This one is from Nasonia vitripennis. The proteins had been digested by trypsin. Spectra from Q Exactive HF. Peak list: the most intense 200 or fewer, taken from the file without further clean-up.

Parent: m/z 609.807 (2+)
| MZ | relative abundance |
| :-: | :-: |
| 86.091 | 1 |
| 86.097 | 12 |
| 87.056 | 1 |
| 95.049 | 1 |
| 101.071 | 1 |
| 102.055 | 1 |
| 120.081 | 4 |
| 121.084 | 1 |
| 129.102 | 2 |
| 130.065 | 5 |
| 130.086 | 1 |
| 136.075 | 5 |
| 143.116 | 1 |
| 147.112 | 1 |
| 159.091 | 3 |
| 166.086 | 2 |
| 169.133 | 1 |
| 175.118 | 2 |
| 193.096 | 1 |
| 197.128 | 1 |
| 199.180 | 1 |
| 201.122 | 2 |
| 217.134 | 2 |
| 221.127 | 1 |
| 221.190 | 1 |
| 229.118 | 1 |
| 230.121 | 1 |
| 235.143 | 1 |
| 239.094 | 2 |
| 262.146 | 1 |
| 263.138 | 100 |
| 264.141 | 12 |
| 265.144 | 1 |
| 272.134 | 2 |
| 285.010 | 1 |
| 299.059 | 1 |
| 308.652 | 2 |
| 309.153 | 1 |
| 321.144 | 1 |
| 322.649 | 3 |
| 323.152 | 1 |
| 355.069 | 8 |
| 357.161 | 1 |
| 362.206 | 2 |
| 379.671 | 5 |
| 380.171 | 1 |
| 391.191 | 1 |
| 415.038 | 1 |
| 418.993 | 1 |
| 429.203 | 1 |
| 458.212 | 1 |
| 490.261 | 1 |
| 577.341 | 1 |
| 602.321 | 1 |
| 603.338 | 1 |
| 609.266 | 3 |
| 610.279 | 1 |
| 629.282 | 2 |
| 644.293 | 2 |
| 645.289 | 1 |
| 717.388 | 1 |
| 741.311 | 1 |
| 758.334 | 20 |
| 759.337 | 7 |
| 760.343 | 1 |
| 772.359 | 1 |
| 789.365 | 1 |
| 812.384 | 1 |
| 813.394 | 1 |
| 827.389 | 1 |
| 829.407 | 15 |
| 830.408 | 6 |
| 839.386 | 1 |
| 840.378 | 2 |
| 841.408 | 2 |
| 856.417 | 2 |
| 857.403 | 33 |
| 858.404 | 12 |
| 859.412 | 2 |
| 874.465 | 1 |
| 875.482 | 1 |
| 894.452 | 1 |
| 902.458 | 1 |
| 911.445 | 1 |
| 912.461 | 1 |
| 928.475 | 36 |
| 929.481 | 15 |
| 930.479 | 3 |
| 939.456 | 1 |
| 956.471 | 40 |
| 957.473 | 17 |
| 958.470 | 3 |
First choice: RDWWNVVPF
ID confidence: firm
Modifications: none | Formula: C60H79N15O13 | Calculated mass: 1217.5982 Da | Cleavages seen: 7 of 8 | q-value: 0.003 | Measured neutral mass: 1217.599 Da | Cleavage: one end was not made by the enzyme | Residues whose order the peaks leave open: R1-D2
Fragment ions:
- 87.056: N immonium
- 120.081: F immonium
- 121.084: F immonium isotope
- 159.091: W immonium
- 166.086: y1
- 169.133: int(VP-CO)
- 197.128: int(VP)
- 263.138: y2
- 264.141: y2 isotope
- 265.144: y2 2nd isotope
- 272.134: b2
- 322.649: b4^2+
- 323.152: b4^2+ isotope
- 362.206: y3
- 379.671: b5^2+
- 380.171: b5^2+ isotope
- 429.203: b6^2+
- 458.212: b3
- 644.293: b4
- 741.311: b5-NH3
- 758.334: b5
- 759.337: b5 isotope
- 760.343: b5 2nd isotope
- 829.407: a6
- 830.408: a6 isotope
- 839.386: b6-H2O
- 840.378: b6-NH3
- 857.403: b6
- 858.404: b6 isotope
- 859.412: b6 2nd isotope
- 928.475: a7
- 929.481: a7 isotope
- 930.479: a7 2nd isotope
- 956.471: b7
- 957.473: b7 isotope
- 958.470: b7 2nd isotope